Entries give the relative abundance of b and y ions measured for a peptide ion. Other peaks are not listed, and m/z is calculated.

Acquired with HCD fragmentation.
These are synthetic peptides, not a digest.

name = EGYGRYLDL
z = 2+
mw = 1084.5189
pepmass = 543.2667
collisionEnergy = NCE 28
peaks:
{132.1019, 72%} y1
{187.0713, 12%} b2
{247.1288, 100%} y2
{350.1347, 2%} b3
{360.2129, 4%} y3
{450.2347, 9%} y7^2
{477.7194, 4%} b8^2
{478.7455, 2%} y8^2
{523.2762, 1%} y4
{563.2573, 6%} b5
{679.3774, 8%} y5
{726.3206, 8%} b6
{736.3988, 62%} y6
{839.4046, 33%} b7
{899.4622, 26%} y7
{954.4316, 31%} b8
{956.4836, 18%} y8

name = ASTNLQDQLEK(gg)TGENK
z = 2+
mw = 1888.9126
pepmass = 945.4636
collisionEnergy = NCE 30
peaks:
{147.1128, 8%} y1
{159.0764, 10%} b2
{261.1557, 45%} y2
{374.1670, 31%} b4
{390.1983, 10%} y3
{447.2198, 72%} y4
{487.2511, 49%} b5
{548.2675, 94%} y5
{615.3097, 7%} b6
{702.3417, 8%} y11^2
{730.3366, 11%} b7
{758.8837, 17%} y12^2
{790.4053, 78%} y6
{815.9052, 18%} y13^2
{858.3952, 13%} b8
{866.4290, 17%} y14^2
{919.4479, 78%} y7
{971.4792, 8%} b9
{1032.5320, 56%} y8
{1100.5219, 8%} b10
{1160.5906, 38%} y9
{1275.6176, 100%} y10
{1403.6761, 61%} y11
{1516.7601, 19%} y12
{1630.8031, 6%} y13

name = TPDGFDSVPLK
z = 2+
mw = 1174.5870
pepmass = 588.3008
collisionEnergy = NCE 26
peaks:
{147.1128, 12%} y1
{199.1077, 16%} b2
{260.1969, 4%} y2
{314.1347, 9%} b3
{357.2496, 53%} y3
{371.1561, 4%} b4
{456.3181, 2%} y4
{489.2505, 1%} y9^2
{518.2245, 4%} b5
{537.7769, 100%} y10^2
{543.3501, 11%} y5
{633.2515, 7%} b6
{658.3770, 14%} y6
{720.2835, 2%} b7
{805.4454, 7%} y7
{819.3519, 12%} b8
{862.4669, 17%} y8
{977.4938, 30%} y9
{1029.4888, 3%} b10
{1074.5466, 4%} y10

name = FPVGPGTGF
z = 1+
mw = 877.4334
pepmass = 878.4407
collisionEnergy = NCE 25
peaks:
{245.1284, 6%} b2
{324.1554, 2%} y3
{344.1969, 3%} b3
{401.2183, 5%} b4
{478.2296, 60%} y5
{498.2711, 3%} b5
{535.2511, 100%} y6
{555.2925, 9%} b6
{634.3195, 11%} y7
{656.3402, 20%} b7
{713.3617, 13%} b8
{731.3723, 30%} y8

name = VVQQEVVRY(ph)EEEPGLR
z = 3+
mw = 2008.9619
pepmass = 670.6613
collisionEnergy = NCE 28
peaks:
{175.1190, 12%} y1
{199.1441, 55%} b2
{221.6423, 13%} y4^2
{327.2027, 22%} b3
{345.2245, 4%} y3
{442.2773, 85%} y4
{571.3198, 23%} y5
{584.3038, 10%} b5
{591.2894, 7%} b9^2
{614.7715, 59%} y9^2
{655.8107, 4%} b10^2
{664.3057, 70%} y10^2
{683.3723, 3%} b6
{700.3624, 27%} y6
{713.8400, 70%} y11^2
{778.3613, 100%} y12^2
{829.4050, 7%} y7
{833.3796, 55%} b13^2
{842.3906, 35%} y13^2
{906.4198, 64%} y14^2
{955.9540, 70%} y15^2
{1072.4347, 6%} y8

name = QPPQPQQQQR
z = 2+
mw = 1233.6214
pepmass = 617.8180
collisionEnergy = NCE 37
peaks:
{175.1190, 7%} y1
{226.1186, 29%} b2
{303.1775, 4%} y2
{323.1714, 6%} b3
{392.7067, 10%} y6^2
{431.2361, 5%} y3
{505.2623, 3%} y8^2
{553.7887, 9%} y9^2
{559.2947, 10%} y4
{687.3533, 5%} y5
{784.4060, 100%} y6
{912.4646, 5%} y7
{1009.5174, 83%} y8

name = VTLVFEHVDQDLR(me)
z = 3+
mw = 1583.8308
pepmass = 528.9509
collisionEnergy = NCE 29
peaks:
{189.1346, 6%} y1
{201.1234, 44%} b2
{302.2187, 84%} y2
{314.2074, 9%} b3
{417.2456, 4%} y3
{448.7329, 35%} y7^2
{513.2542, 22%} y8^2
{545.3042, 12%} y4
{586.7884, 73%} y9^2
{636.3226, 66%} y10^2
{660.3311, 31%} y5
{692.8646, 100%} y11^2
{743.3884, 61%} y12^2
{759.3995, 27%} y6
{826.4457, 3%} b7
{896.4584, 23%} y7
{1025.5011, 11%} y8
{1172.5695, 12%} y9
{1271.6378, 1%} y10

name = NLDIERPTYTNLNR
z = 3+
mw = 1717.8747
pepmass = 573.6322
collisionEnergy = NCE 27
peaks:
{228.1343, 9%} b2
{343.1612, 3%} b3
{516.2889, 2%} y4
{567.8044, 3%} y9^2
{617.3365, 2%} y5
{632.3256, 12%} y10^2
{688.8677, 20%} y11^2
{746.3812, 100%} y12^2
{802.9232, 4%} y13^2
{978.5003, 1%} y8